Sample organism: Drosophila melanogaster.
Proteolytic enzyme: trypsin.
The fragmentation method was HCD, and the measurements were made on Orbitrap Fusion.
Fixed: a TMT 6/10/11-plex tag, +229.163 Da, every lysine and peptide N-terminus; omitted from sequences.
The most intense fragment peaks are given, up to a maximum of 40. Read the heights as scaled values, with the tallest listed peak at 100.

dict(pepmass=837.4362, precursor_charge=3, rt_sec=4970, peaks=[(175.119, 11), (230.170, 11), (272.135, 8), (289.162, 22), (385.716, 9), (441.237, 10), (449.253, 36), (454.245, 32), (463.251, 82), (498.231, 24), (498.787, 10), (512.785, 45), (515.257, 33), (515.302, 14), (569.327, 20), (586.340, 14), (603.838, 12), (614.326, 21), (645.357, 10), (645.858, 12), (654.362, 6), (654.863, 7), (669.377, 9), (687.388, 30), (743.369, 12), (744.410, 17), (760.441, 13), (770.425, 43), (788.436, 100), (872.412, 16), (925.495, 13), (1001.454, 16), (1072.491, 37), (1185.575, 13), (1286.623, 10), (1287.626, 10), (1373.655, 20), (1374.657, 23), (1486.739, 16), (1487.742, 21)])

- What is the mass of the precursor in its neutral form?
  Multiplying (m/z − 1.00728) by 3 gives a neutral mass of 2509.287 Da.

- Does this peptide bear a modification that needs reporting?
  None.

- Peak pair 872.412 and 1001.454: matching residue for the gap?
  The gap equals 129.042 and corresponds to glutamate (E), which has a residue mass of 129.043.

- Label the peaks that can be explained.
  y1 at 175.119; y2 at 289.162; y4 at 515.257; y5 at 614.326; y6 at 743.369; y7 at 872.412; y8 at 1001.454; y9 at 1072.491; y10 at 1185.575; y11 at 1286.623; y12 at 1373.655; y13 at 1486.739; b3 at 515.302; b4 at 586.340; b5 at 687.388; b6 at 788.436; b7 at 925.495; b7²⁺ at 463.251; b8²⁺ at 512.785; b9²⁺ at 569.327; y2-NH3 at 272.135; y4-NH3 at 498.231; b5-H2O at 669.377; b6-H2O at 770.425; b7-H2O²⁺ at 454.245; b10-H2O²⁺ at 603.838; b11-H2O²⁺ at 654.362; a6 at 760.441; whole tag at 230.170; b11-H2O²⁺ isotope at 654.863; y11 isotope at 1287.626; y12 isotope at 1374.657; y13 isotope at 1487.742

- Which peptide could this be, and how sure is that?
  1) VGEATTHVLSTIAEEEVPENR (prob. 0.99)

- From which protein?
  Rhea, isoform B (rhea, Q9VSL8), residues 660 to 680.

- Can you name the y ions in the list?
  y1, y2, y4, y5, y6, y7, y8, y9, y10, y11, y12 and y13.

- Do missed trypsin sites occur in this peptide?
  None were missed.

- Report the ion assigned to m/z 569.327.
  The signal at m/z 569.327 is annotated b9²⁺: the first 9 residues (VGEATTHVL), charge 2+.